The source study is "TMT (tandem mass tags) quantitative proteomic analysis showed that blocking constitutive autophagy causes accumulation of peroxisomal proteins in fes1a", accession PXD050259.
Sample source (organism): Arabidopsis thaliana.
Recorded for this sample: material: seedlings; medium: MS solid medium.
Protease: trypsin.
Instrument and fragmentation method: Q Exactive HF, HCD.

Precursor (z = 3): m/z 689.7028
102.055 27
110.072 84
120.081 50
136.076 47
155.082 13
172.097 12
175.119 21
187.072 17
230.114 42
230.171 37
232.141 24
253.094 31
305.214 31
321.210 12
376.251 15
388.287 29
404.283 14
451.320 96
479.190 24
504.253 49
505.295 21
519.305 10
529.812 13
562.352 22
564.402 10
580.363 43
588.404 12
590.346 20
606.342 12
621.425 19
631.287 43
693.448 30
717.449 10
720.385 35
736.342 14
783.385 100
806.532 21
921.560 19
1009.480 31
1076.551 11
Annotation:
- y1, 451.320
- y2, 580.363
- y3, 693.448
- y4, 806.532
- y5, 921.560
- y6^2+, 529.812
- b1, 376.251
- b2, 505.295
- b4, 783.385
- b6, 1009.480
- b8^2+, 631.287
- y2-H2O, 562.352
- int. HD, 253.094
- int. DPEH, 479.190
- imm(E), 102.055
- imm(H), 110.072
- imm(Y), 136.076
- tag ion, 305.214
Best candidate: [+304.2071]-AEYDPEHDLLEK[+304.2071] - 99%
Mods: a TMTpro tag on the N-terminus and a TMTpro tag on K12
Error: +2.3 ppm